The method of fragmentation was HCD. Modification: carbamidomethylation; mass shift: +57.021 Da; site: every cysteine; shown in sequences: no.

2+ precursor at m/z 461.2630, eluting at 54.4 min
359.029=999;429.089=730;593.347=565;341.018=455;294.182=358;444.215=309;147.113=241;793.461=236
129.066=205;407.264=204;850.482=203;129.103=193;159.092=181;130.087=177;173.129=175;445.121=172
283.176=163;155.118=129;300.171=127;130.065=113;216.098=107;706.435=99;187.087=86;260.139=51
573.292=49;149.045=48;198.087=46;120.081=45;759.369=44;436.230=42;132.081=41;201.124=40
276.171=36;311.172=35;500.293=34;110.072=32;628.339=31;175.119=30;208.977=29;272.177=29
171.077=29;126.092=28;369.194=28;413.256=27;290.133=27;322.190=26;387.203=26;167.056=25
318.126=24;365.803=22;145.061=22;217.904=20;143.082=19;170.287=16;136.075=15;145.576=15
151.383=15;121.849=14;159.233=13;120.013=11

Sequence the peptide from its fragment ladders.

Taking the precursor at m/z 461.2630 with its charge of 2+, we get a neutral mass of 920.511 Da.

The y-ion series, read from the C-terminus, with a start of 19.018 (water plus a proton):
y1 147.113: +128.095 = K
y2 294.182: +147.069 = F
y3 407.264: +113.082 = L/I
y4 593.347: +186.083 = W
y5 706.435: +113.088 = L/I
y6 793.461: +87.026 = S
y7 850.482: +57.021 = G
From the final y ion to the whole peptide (MH+): 71.04 = A

b-ion ladder, read starting at the N-terminus, from a single proton (1.007):
b 129.066: +128.059 = a gap (could be Q, or A + G, in either order)
b 216.098: +87.032 = S

The assignment is AGSLWLFK, and calculation gives its mass as 920.512 Da. These steps cannot tell L from I.

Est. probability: 0.99
Explained peaks:
147.11 → y1
294.18 → y2
407.26 → y3
593.35 → y4
706.44 → y5
793.46 → y6
850.48 → y7
129.07 → b2
216.10 → b3
129.10 → y1-H2O
130.09 → y1-NH3
276.17 → y2-H2O
198.09 → b3-H2O
311.17 → b4-H2O
369.19 → int(SLW-H2O)
387.20 → int(SLW)
413.26 → int(LWL)
120.08 → immonium F
159.09 → immonium W